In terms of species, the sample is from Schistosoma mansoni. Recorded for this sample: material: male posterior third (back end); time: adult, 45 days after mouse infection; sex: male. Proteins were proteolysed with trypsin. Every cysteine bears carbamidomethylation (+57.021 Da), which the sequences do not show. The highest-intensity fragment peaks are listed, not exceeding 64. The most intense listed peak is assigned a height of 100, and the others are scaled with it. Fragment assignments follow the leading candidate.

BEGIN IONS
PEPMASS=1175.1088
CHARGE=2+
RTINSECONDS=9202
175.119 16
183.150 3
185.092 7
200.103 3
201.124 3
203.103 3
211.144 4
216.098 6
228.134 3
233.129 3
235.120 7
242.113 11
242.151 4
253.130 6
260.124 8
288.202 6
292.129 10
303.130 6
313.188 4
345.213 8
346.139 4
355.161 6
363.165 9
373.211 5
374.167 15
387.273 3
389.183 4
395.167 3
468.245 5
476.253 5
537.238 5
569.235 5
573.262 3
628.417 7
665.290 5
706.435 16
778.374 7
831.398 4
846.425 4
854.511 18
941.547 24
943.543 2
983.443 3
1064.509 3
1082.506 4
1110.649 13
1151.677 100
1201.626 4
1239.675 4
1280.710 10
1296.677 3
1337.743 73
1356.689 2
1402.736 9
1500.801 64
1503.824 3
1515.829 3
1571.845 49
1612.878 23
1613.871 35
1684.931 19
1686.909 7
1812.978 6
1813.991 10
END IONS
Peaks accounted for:
- 1151.677: y10
- 1337.743: y12
- 1500.801: y13
- 1571.845: y14
- 941.547: y8
- 1684.931: y15
- 854.511: y7
- 175.119: y1
- 374.167: b4
- 1280.710: y11
- 1813.991: y16 M+1
- 292.129: YQ internal
- 363.165: QAY internal
- 778.374: b7
- 185.092: SP internal
- 628.417: y5
- 1812.978: y16
- 216.098: SQ internal
- 303.130: b3
- 288.202: y2
- 355.161: PEQ internal
- 537.238: b5
- 468.245: PEQL internal
- 476.253: AYQL internal
- 665.290: b6
- 242.151: QL internal
- 313.188: QLA internal
- 831.398: b8-H2O
- 211.144: PI internal
- 200.103: QA internal
- 387.273: y3
- 201.124: IS internal
- 183.150: PI-CO internal
Candidate: SSQAYQLAYGEPISPEQLVIR - 0.99
Molecular formula: C105H165N27O34
Mass error: +0.8 ppm
Intensity explained: 71%
Backbone bonds with an ion: 15 of 20
Protein's organism: Schistosoma mansoni
Residues whose order the peaks leave open: S1-Q3, P12-I13, P15-E16, Q17-L18